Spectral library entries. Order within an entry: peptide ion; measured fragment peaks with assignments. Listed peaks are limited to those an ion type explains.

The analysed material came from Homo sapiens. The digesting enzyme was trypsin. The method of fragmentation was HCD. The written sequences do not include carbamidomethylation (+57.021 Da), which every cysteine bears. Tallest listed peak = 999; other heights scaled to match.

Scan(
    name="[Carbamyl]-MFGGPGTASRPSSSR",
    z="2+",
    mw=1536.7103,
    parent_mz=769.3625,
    moz=np.array([120.081,147.059,155.081,175.054,175.119,262.119,262.151,269.125,322.122,379.144,424.224,436.164,515.256,516.239,533.268,543.271,551.783,571.781,580.295,600.293,608.806,672.341,673.829,674.330,682.340,759.374,760.357,760.851,830.413,931.463,977.465,1005.454,1085.534,1142.558,1199.577,1216.605,1335.616,1336.617,1346.648,1363.613]),
    ab=np.array([64,101,37,287,268,67,60,35,102,111,45,53,37,48,424,191,154,134,104,61,137,58,55,79,282,169,308,999,229,99,44,122,226,66,214,54,36,39,127,70]),
    assignment=["immonium F","a1","int. GP","b1","y1","int. FGG","y2","int. GGPG","b2","b3","y8^2","b4","y5-H2O","y5-NH3","y5","y11-NH3^2","y11^2","y12-NH3^2","y12^2","y13-NH3^2","y13^2","y6-NH3","y14-NH3^2","y14-NH3^2 iso1","y14^2","y7-NH3","p-H2O^2","p-NH3^2","y8-NH3","y9-NH3","a10","b10","y11-NH3","y12-NH3","y13-NH3","y13","a14","a14 iso1","y14-NH3","b14"]
)
Reliability: 0.99

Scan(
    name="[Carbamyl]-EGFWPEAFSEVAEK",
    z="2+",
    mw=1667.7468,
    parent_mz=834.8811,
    moz=np.array([120.081,129.102,130.087,145.061,147.113,159.092,171.113,173.056,199.108,201.087,227.103,230.077,258.145,276.156,288.135,298.139,306.146,316.151,347.193,349.150,377.145,387.189,391.177,435.189,445.207,446.261,532.240,553.771,563.224,575.305,661.282,662.336,809.403,880.442,1009.479,1088.534,1106.535,1292.613]),
    ab=np.array([374,58,47,43,90,415,34,314,46,31,119,603,52,30,37,218,57,37,133,397,352,41,37,34,115,146,50,82,146,55,134,170,110,175,90,43,999,132]),
    assignment=["immonium F","y1-H2O","y1-NH3","a1","y1","immonium W","int. VA","b1","int. PE-CO","int. EA","int. PE","b2","y2-H2O","y2","int. AFS-H2O","int. PEA","int. AFS","int. SEV","y3","a3","b3","int. SEVA","int. GFW","int. EAFS","int. PEAF","y4","int. PEAFS","y10^2","b4","y5","int. PEAFSE","y6","y7","y8","y9","y10-H2O","y10","y11"]
)
Reliability: 0.99